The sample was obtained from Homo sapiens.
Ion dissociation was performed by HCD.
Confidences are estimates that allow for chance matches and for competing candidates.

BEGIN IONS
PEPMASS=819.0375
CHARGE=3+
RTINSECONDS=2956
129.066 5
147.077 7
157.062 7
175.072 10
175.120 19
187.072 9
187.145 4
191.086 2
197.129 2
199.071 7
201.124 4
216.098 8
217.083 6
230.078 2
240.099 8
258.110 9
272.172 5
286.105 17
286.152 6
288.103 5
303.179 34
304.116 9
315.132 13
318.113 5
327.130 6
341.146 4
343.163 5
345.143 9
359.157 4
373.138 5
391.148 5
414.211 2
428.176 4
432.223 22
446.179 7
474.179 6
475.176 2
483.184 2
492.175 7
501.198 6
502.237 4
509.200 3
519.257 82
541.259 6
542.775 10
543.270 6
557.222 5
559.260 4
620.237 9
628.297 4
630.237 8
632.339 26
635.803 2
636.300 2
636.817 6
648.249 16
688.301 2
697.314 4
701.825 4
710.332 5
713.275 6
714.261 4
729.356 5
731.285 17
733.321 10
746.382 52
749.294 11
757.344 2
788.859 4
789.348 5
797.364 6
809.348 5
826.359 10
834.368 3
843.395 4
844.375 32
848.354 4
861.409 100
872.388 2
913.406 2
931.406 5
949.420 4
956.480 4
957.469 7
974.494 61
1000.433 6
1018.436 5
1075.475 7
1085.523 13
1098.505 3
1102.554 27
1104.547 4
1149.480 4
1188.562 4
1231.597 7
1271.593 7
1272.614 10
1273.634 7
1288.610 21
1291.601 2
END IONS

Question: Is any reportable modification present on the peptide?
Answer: Negative.

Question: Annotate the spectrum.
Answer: y1 175.120, y2 303.179, y3 432.223, y4 519.257, y5 632.339, y6 746.382, y7 861.409, y8 974.494, y9 1102.554, y10 1231.597, y11 1288.610, y12^2+ 710.332, y14^2+ 797.364, b2 175.072, b3 304.116, b4 391.148, b6 648.249, b7 749.294, b9 949.420, y2-NH3 286.152, y3-H2O 414.211, y6-NH3 729.356, y7-H2O 843.395, y8-H2O 956.480, y8-NH3 957.469, y9-NH3 1085.523, y9-H2O^2+ 542.775, y9-NH3^2+ 543.270, y11-NH3 1271.593, y11-H2O^2+ 635.803, y11-NH3^2+ 636.300, y12-NH3^2+ 701.825, y14-NH3^2+ 788.859, b2-H2O 157.062, b3-H2O 286.105, b4-H2O 373.138, b5-H2O 501.198, b6-H2O 630.237, b7-H2O 731.285, b8-H2O 844.375, b9-H2O 931.406, b10-H2O 1018.436, b11-H2O 1149.480, a2 147.077, int GE 187.072, int SE-H2O 199.071, int IS 201.124, int SQ 216.098, int SE 217.083, int DN 230.078, int QE-H2O 240.099, int QE 258.110, int GEQ 315.132, int MGE 318.113, int ESQ-H2O 327.130, int QET-H2O 341.146, int LDN 343.163, int ESQ 345.143, int QET 359.157

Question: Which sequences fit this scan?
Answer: SSESQETISSMGEQLDNLSEQR (very high, 99%)